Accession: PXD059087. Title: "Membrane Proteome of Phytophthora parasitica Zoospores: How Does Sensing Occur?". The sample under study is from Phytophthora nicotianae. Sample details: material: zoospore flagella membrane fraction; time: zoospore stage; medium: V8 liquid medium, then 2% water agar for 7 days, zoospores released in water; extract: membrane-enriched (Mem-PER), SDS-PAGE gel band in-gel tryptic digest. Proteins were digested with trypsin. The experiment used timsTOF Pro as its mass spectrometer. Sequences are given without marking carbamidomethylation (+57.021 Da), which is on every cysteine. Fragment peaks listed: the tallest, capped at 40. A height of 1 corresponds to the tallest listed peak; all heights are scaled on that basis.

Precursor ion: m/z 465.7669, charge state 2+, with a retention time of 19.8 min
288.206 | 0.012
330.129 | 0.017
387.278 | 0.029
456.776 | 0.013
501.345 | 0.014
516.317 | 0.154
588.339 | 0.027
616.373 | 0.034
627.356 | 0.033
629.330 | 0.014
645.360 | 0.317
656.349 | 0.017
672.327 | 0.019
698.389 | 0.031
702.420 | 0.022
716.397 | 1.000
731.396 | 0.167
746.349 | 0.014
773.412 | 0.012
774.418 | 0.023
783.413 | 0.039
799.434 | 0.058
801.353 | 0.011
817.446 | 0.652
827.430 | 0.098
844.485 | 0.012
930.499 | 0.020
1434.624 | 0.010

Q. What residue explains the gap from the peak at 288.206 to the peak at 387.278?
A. Measured gap 99.072 versus residue mass 99.068: a match to valine (V).

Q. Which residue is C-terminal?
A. R = arginine.

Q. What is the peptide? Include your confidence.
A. LTAEEVLR
Chance of being right: 99%

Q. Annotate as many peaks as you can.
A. 288.206 y2 | 330.129 int. AEE | 387.278 y3 | 516.317 y4 | 627.356 y5-H2O | 645.360 y5 | 698.389 y6-H2O | 716.397 y6 | 799.434 y7-H2O | 817.446 y7

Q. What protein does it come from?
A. CAMK/CDPK protein kinase (L915_17128, W2I6Z9), residues 333 to 340; number of other genes with the same peptide: 2.